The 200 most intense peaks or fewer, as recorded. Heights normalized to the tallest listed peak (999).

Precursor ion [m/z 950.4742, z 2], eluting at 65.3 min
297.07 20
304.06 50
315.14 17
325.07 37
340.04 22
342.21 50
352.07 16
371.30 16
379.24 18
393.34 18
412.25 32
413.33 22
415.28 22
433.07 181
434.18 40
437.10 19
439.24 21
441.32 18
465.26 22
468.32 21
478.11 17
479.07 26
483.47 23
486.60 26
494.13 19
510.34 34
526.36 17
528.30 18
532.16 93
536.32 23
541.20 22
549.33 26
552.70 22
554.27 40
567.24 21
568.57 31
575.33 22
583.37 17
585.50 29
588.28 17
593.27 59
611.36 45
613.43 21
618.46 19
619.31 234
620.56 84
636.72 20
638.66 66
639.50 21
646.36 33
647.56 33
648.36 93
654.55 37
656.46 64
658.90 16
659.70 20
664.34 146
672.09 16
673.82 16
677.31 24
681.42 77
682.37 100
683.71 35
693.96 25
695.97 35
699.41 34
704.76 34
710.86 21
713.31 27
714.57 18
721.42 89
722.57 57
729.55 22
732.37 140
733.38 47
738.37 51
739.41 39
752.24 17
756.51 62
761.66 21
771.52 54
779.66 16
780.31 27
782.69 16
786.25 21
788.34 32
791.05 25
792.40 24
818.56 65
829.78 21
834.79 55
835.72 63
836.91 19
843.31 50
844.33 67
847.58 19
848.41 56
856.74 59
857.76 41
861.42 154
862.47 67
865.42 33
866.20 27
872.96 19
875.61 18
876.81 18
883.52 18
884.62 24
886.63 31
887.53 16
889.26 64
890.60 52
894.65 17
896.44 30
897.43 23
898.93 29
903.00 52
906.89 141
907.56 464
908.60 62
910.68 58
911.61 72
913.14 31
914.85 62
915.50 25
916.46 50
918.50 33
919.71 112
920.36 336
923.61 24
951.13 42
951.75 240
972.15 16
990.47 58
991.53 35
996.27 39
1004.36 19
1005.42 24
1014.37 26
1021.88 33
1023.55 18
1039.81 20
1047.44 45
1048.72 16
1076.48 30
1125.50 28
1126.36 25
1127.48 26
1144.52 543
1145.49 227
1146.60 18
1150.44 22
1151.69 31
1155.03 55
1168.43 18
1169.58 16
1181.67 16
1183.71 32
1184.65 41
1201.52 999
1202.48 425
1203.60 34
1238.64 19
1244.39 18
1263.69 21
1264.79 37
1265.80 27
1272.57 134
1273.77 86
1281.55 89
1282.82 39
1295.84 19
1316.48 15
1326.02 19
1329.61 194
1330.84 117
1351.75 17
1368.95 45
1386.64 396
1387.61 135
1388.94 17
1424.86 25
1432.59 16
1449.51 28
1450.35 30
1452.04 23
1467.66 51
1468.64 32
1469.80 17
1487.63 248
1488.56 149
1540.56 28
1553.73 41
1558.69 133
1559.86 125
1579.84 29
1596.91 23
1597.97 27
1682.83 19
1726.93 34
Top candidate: VAK[Carbamyl]ATGGAGPGEELSVEER
How sure: 0.90
Monoisotopic mass: 1898.9334 Da
Explained intensity: 47%
Precursor neutral mass: 1898.934 Da
Order taken from the database: V1-K3, E18-R19
Ions assigned:
304.06  y2
433.07  y3
532.16  y4
619.31  y5
732.37  y6
861.42  y7
990.47  y8
1047.44  y9
1144.52  y10
1201.52  y11
1272.57  y12
1329.61  y13
1386.64  y14
1487.63  y15
1558.69  y16
342.21  b3
699.41  b8
1281.55  b14
1467.66  b16
844.33  y7-17
1127.48  y10-17
325.07  b3-17
554.27  b6-17
611.36  b7-17
681.42  b8-18
682.37  b8-17
738.37  b9-18
1263.69  b14-18
434.18  y3 iso1
733.38  y6 iso1
862.47  y7 iso1
991.53  y8 iso1
1145.49  y10 iso1
1202.48  y11 iso1
1387.61  y14 iso1
1468.64  b16 iso1
1488.56  y15 iso1
1559.86  y16 iso1

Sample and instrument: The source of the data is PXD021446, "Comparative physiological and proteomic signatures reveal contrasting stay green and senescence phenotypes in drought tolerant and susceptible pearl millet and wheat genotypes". Species listed for the study: Triticum aestivum and [Pennisetum] glaucum subsp. monodii. SDS/phenol protein extraction, SDS-PAGE pre-fractionation, in-gel trypsin digestion; 1 µg peptides on EASY-Spray C18 50 cm column, 90 min gradient, nESI-MS/MS on LTQ Orbitrap Elite, top-20 CID data-dependent acquisition; NSAF label-free quantification. Recorded for this sample: extract: total protein, SDS-PAGE pre-fractionated, in-gel tryptic digest. Enzymatic digestion was performed using trypsin. These are CID spectra acquired on LTQ Orbitrap Elite. Fragment masses are of low resolution, good to about 0.5 m/z.